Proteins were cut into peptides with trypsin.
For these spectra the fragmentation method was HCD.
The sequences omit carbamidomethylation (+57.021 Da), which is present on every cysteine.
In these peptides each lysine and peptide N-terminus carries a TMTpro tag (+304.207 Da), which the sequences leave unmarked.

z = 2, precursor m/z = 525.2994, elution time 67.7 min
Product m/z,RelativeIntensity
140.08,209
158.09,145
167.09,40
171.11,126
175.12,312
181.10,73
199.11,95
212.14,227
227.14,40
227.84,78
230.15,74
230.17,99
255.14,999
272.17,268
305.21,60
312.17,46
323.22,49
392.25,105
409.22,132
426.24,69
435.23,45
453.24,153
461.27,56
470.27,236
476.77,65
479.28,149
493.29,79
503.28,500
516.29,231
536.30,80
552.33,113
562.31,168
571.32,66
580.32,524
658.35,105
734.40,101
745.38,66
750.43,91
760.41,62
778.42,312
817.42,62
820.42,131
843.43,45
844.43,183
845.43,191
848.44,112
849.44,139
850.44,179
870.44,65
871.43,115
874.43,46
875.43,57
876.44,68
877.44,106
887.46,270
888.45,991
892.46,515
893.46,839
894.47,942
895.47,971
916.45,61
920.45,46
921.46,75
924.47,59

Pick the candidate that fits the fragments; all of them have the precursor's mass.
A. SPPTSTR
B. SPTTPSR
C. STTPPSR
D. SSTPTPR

The peptide is SSTPTPR (D). Count of matched b and y ions: 3 for A, 3 for B, 4 for C and 9 for D.

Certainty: 0.99
Ion assignments: 158.09 = y(1)-NH3; 175.12 = y(1); 255.14 = y(2)-NH3; 272.17 = y(2); 305.21 = intact tag; 392.25 = b(1); 453.24 = y(4)-NH3; 461.27 = b(2)-H2O; 470.27 = y(4); 479.28 = b(2); 516.29 = prec-H2O 2+; 552.33 = a(3); 562.31 = b(3)-H2O; 571.32 = y(5); 580.32 = b(3); 658.35 = y(6); 750.43 = a(5); 760.41 = b(5)-H2O; 778.42 = b(5)